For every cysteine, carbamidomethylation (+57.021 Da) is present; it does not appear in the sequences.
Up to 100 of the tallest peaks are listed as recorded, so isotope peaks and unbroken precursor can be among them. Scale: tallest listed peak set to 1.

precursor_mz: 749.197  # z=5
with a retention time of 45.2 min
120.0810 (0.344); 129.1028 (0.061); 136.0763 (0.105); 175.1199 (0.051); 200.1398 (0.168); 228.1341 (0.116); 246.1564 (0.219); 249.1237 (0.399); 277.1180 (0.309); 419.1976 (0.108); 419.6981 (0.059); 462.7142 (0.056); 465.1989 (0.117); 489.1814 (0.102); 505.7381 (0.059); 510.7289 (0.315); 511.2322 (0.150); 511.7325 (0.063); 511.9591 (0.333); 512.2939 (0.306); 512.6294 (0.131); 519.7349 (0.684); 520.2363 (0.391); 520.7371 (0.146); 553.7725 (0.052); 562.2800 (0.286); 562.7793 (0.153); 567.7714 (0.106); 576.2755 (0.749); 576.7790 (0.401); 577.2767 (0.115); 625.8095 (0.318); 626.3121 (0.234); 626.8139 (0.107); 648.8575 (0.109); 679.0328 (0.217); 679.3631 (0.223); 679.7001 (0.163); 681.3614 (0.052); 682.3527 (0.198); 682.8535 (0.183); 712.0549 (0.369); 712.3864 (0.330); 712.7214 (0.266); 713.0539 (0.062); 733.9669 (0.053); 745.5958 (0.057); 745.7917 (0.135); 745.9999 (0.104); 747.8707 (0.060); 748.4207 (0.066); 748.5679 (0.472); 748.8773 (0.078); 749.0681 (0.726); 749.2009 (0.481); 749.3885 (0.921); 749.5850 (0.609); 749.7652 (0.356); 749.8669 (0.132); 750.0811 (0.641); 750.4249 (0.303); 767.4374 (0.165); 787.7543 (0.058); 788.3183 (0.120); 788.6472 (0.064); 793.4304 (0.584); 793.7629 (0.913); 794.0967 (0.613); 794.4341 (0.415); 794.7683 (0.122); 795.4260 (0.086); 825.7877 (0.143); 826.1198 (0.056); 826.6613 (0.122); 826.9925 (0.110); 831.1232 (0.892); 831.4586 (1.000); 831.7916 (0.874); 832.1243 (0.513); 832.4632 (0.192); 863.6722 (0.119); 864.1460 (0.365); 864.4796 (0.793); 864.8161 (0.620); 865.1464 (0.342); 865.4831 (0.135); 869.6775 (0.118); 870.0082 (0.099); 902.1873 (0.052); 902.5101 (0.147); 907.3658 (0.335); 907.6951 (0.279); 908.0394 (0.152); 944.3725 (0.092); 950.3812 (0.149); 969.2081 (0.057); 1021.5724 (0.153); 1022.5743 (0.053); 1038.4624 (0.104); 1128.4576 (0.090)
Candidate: ELRDHADSNIVIMLVGNKSDLRHLRAVPTDEAR via the M+1 peak
Conf.: 45%
Lower-ranked matches: ELRDHADSNIVIMLVGN[Deamidated]KSDLRHLRAVPTDEAR 45%
Precursor neutral mass: 3740.949 Da (M+1 peak)
Matched peaks, assuming the first: 175.1199 y1 | 200.1398 int. NI-CO | 228.1341 int. NI | 246.1564 y2 | 249.1237 b4-NH3++ | 419.1976 b7++ | 419.6981 b7++ M+1 | 462.7142 b8++ | 510.7289 b9-H2O++ | 511.2322 b9-H2O++ M+1 | 511.7325 b9-H2O++ M+2 | 511.9591 y13+++ | 512.2939 y13+++ M+1 | 512.6294 y13+++ M+2 | 519.7349 b9++ | 520.2363 b9++ M+1 | 520.7371 b9++ M+2 | 576.2755 b10++ | 576.7790 b10++ M+1 | 577.2767 b10++ M+2 | 625.8095 b11++ | 626.3121 b11++ M+1 | 626.8139 b11++ M+2 | 679.0328 y18+++ | 679.3631 y18+++ M+1 | 679.7001 y18+++ M+2 | 682.3527 b12++ | 682.8535 b12++ M+1 | 712.0549 y19+++ | 712.3864 y19+++ M+1 | 712.7214 y19+++ M+2 | 713.0539 y19+++ M+3 | 745.5958 precursor-NH3^5 | 745.7917 precursor-NH3^5 M+1 | 767.4374 y13++ | 793.4304 y21+++ | 793.7629 y21+++ M+1 | 794.0967 y21+++ M+2 | 794.4341 y21+++ M+3 | 831.1232 y22+++ | 831.4586 y22+++ M+1 | 831.7916 y22+++ M+2 | 832.1243 y22+++ M+3 | 864.1460 y23+++ | 864.4796 y23+++ M+1 | 864.8161 y23+++ M+2 | 865.1464 y23+++ M+3 | 1038.4624 b9

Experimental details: The sample analysed here came from Homo sapiens. The protease used was trypsin. The data were collected using HCD fragmentation.